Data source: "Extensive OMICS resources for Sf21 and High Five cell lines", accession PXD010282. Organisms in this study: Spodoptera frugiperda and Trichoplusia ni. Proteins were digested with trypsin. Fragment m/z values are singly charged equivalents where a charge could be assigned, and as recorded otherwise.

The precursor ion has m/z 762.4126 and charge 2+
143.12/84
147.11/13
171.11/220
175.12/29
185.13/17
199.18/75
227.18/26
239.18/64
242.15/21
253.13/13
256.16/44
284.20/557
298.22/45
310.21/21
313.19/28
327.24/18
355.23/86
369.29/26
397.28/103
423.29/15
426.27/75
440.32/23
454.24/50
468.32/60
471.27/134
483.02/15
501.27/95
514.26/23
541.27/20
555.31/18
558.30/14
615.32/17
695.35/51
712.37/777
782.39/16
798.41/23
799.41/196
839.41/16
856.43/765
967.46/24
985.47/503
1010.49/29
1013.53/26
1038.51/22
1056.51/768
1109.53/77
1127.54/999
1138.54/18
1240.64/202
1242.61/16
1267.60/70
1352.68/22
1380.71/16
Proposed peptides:
1. AVLIAAEGSPGSPQAR [0.99]
PTMs: none; Calculated mass: 1522.8104 Da; Error: +0.2 ppm; Explained intensity: 86%; Bonds covered: 12 of 15; From protein: Uncharacterized protein LOC113509034 isoform X3 (LOC113509034, A0A7E5X655); Protein's organism: Trichoplusia ni; Precursor neutral mass: 1522.811 Da; Residues the ladder does not order: A1-V2, P13-A15
Fragment ions:
175.12,y1
471.27,y4
558.30,y5
615.32,y6
712.37,y7
799.41,y8
856.43,y9
985.47,y10
1056.51,y11
1127.54,y12
171.11,b2
284.20,b3
397.28,b4
468.32,b5
454.24,y4-17
541.27,y5-17
695.35,y7-17
782.39,y8-17
839.41,y9-17
967.46,y10-18
1109.53,y12-18
143.12,a2
369.29,a4
440.32,a5
185.13,int. IA
199.18,int. LI-28
227.18,int. LI
256.16,int. IAA
298.22,int. LIA